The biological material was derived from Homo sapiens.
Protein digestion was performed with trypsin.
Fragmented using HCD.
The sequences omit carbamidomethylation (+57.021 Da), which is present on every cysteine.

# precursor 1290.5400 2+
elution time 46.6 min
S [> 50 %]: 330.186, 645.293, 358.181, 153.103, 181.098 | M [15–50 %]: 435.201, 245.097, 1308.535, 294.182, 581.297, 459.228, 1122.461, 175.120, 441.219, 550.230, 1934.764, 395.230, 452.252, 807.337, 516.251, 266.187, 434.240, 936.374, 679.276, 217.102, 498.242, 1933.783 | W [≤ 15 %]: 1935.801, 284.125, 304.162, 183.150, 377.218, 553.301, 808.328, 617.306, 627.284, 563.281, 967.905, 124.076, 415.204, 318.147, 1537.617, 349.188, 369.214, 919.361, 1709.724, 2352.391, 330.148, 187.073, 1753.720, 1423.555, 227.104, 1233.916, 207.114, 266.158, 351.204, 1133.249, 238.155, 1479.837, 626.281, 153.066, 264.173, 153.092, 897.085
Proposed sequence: (+42.01)-M(+15.99)GLTGEPEGLNDGEWEQEDMER, probability 90%
Modified residues: acetylation on the N-terminus and oxidation on M1 | Molecular formula: C105H158N28O44S2 | Calculated mass: 2579.0428 Da | Precursor error: +8.8 ppm | Cleavages seen: 11 of 21 | Order taken from the database: M1-E6, P7-N11, G13-E14
Labelled peaks: {"175.12": "y1", "304.16": "y2", "435.20": "y3", "550.23": "y4", "679.28": "y5", "807.34": "y6", "936.37": "y7", "1122.46": "y8", "1308.54": "y10", "1423.56": "y11", "1933.78": "y16", "919.36": "y7-NH3", "1709.72": "b16-CH4SO", "284.13": "internal GEP", "626.28": "internal PEGLND"}